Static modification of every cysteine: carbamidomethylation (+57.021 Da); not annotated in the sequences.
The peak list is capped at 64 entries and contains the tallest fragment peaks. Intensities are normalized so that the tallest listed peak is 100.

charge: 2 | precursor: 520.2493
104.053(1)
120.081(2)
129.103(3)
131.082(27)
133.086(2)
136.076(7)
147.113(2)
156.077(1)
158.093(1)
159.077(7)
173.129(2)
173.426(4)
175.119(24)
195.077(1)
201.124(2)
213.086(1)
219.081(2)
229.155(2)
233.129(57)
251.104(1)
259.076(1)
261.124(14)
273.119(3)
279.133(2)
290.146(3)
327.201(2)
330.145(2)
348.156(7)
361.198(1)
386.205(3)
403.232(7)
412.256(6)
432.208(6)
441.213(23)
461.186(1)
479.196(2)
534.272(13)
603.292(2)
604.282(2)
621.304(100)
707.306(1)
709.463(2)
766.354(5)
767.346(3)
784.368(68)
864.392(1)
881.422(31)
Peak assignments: 104.053 is Imm-M, 131.082 is a(2), 136.076 is Imm-Y, 158.093 is y(1)-NH3, 159.077 is b(2), 175.119 is y(1), 219.081 is int SM, 233.129 is int PY-CO, 251.104 is int YS, 261.124 is int PY, 273.119 is y(2)-NH3, 290.146 is y(2), 330.145 is int PYS-H2O, 348.156 is int PYS, 386.205 is y(3)-NH3, 403.232 is y(3), 432.208 is y(7)-H2O^2, 441.213 is y(7)^2, 479.196 is int PYSM, 534.272 is y(4), 603.292 is y(5)-H2O, 604.282 is y(5)-NH3, 621.304 is y(5), 707.306 is int PYSMID, 766.354 is y(6)-H2O, 767.346 is y(6)-NH3, 784.368 is y(6), 864.392 is y(7)-NH3, 881.422 is y(7)
Best candidate: SAPYSMIDR - near certain, 99%
PTMs: none
Formula: C44H70N12O15S
Calculated mass: 1038.4804 Da
Share of listed intensity explained: 92%
Bonds covered: 7 of 8
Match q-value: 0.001
Precursor neutral mass: 1038.484 Da

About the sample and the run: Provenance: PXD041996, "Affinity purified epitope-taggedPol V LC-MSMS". Sample: Arabidopsis thaliana. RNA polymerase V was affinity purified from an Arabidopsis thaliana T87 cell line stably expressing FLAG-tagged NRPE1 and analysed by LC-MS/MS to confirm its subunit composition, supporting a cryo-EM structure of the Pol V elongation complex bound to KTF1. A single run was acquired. Recorded for this sample: strain: T87 cell line; material: cultured cells; genotype: stably expressing 3xFLAG-10xHis-NRPE1 and GFP; extract: anti-FLAG affinity purified Pol V complex; medium: JPL3 medium. Protease used: trypsin. Peptides were fragmented with HCD and the spectra were recorded on Q Exactive.